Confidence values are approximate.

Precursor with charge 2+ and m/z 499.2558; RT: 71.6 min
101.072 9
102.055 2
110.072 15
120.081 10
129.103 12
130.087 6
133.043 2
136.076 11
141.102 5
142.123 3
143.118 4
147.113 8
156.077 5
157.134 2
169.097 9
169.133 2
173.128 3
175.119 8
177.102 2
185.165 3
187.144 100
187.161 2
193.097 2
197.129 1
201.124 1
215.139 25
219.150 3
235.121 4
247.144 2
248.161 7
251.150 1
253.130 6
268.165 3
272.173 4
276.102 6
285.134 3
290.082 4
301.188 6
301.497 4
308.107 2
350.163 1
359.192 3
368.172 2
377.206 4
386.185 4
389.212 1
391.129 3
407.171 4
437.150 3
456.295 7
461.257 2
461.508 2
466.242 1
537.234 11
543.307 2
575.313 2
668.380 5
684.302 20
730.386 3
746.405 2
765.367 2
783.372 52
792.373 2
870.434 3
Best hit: TIVFC(cam)ETK (0.99)
Formula: C44H72N10O14S
Calculated monoisotopic mass: 996.4950 Da
Mass error: +2.0 ppm
Intensity explained: 63%
Bond coverage: 6 of 7
Stretches of unproven order: T1-I2
Peak assignments: imm. E = 102.06; imm. F = 120.08; y(1)-H2O = 129.10; y(1)-NH3 = 130.09; imm. C(cam) = 133.04; y(1) = 147.11; a(2) = 187.14; b(2)-H2O = 197.13; b(2) = 215.14; int. VF-CO = 219.15; int. VF = 247.14; y(2) = 248.16; int. C(cam)E = 290.08; int. FC(cam) = 308.11; y(3)-H2O = 359.19; y(3) = 377.21; int. C(cam)ET = 391.13; int. FC(cam)E = 437.15; y(4) = 537.23; y(5) = 684.30; y(6)-H2O = 765.37; y(6) = 783.37

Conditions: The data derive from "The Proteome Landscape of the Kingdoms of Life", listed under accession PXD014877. Recorded for this sample: organism: Gallus gallus; fraction: high-pH fraction 7. The proteins had been digested by trypsin. Fragmentation was carried out by HCD, with Q Exactive as the instrument.